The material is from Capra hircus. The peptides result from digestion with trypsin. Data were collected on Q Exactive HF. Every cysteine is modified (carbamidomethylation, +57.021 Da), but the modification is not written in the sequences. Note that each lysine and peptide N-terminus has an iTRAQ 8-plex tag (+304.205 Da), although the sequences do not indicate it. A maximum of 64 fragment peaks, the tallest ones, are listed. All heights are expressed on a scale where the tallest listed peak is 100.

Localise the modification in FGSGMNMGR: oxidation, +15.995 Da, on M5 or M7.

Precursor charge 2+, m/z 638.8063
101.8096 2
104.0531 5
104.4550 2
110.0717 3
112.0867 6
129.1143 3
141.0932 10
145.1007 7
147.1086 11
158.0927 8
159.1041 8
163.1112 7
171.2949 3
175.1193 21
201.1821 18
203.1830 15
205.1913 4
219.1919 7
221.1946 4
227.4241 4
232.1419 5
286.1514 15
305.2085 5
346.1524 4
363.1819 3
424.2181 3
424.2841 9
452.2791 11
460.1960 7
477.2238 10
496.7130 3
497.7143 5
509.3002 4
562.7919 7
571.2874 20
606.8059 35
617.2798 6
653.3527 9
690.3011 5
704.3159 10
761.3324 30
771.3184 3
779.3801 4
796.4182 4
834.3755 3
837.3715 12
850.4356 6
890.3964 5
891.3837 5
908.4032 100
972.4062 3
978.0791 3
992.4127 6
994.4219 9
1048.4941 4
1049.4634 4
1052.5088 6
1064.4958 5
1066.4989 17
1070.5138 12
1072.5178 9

Compatible with y3+ at 363.1819 and y4+ at 477.2238: M5. Not compatible: M7. The answer is M5, corresponding to FGSGM(ox)NMGR.

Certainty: almost certain
What each peak is: imm(M) = 104.0531, imm(R-NH3) = 112.0867, imm(R) = 129.1143, y1-NH3+ = 158.0927, y1+ = 175.1193, y2+ = 232.1419, y3-NH3+ = 346.1524, y3+ = 363.1819, a1+ = 424.2841, b1+ = 452.2791, y4-NH3+ = 460.1960, y4+ = 477.2238, b2+ = 509.3002, p-CH4SO++ = 606.8059, y6-CH4SO+ = 617.2798, b4+ = 653.3527, y7-CH4SO+ = 704.3159, y8-CH4SO+ = 761.3324, b6-CH4SO+ = 850.4356